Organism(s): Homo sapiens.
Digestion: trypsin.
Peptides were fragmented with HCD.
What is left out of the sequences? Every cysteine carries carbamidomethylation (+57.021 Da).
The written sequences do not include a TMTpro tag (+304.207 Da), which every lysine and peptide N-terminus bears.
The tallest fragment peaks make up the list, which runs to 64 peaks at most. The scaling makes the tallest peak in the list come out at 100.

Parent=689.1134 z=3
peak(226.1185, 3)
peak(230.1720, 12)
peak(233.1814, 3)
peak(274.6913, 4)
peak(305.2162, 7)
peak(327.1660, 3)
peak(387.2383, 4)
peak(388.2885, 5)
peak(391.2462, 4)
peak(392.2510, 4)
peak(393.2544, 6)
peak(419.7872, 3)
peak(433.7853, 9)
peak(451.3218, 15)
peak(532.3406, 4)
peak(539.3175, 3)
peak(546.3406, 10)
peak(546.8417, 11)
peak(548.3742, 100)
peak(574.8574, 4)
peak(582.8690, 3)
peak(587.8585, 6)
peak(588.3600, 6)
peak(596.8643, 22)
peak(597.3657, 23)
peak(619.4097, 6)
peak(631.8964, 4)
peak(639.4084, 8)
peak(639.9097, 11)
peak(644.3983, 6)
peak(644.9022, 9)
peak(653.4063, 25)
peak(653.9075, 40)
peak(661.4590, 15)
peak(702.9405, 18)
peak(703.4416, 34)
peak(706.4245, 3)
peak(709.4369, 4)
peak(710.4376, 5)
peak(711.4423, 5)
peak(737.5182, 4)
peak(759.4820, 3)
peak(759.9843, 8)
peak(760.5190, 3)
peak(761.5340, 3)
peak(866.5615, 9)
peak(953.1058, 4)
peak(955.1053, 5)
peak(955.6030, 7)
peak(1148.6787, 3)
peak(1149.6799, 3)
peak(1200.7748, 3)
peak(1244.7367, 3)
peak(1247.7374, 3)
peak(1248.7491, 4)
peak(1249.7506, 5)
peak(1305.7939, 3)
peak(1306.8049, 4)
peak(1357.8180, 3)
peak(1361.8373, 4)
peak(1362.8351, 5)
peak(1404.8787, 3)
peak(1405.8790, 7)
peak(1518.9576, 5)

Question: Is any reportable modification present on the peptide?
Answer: No modification to report.

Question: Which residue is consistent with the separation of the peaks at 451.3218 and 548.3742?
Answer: The observed gap, 97.0524, agrees with the residue mass of proline (P), 97.0528.

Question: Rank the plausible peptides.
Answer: KEPQTLVIPK - confident, 99%

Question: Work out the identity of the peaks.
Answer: 548.3742 y2; 653.9075 b6(2+) 13C; 653.4063 b6(2+); 597.3657 b5(2+) 13C; 596.8643 b5(2+); 702.9405 b7(2+); 451.3218 y1; 661.4590 y3; 546.8417 b4(2+) 13C; 546.3406 b4(2+); 866.5615 b2; 433.7853 b2(2+); 644.9022 b6-H2O(2+) 13C; 305.2162 whole tag; 588.3600 b5-H2O(2+) 13C; 587.8585 b5-H2O(2+); 644.3983 b6-H2O(2+); 737.5182 b1; 274.6913 y2(2+); 1306.8049 b6 13C; 539.3175 internal-PQTLV; 759.4820 b8(2+); 226.1185 internal-PQ; 327.1660 internal-PQT; 1404.8787 b7; 1305.7939 b6

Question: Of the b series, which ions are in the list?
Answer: b1, b2, b4, b5, b6, b7 and b8.

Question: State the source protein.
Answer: PRKR-interacting protein 1 (PRKRIP1, Q9H875), residues 16 to 25.

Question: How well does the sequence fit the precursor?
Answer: Calc. m/z 689.1116, error +2.7 ppm.